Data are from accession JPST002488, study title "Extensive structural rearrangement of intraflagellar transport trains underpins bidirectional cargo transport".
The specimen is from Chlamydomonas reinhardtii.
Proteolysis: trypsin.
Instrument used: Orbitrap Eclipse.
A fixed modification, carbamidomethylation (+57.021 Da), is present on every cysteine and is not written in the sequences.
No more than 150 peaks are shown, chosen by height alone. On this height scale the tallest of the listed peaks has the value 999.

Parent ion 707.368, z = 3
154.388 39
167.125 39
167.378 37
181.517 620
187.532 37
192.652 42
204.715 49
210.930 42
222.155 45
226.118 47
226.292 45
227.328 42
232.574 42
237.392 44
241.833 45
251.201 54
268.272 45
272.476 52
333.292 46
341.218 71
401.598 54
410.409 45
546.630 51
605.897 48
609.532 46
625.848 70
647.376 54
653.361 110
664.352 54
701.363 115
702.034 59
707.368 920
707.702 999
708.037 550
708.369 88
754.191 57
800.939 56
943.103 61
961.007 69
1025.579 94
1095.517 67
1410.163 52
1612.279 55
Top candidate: EADQAARQPQPFKPTNPPK
Match probability: 0.60
Observed mass: 2119.082 Da
Matched peaks: 707.702 is precursor^3 iso1, 707.368 is precursor^3, 708.037 is precursor^3 iso2, 701.363 is precursor-H2O^3, 653.361 is y6, 1025.579 is y9, 708.369 is precursor^3 iso3, 341.218 is y3, 625.848 is y11^2, 1095.517 is b10, 664.352 is y18^3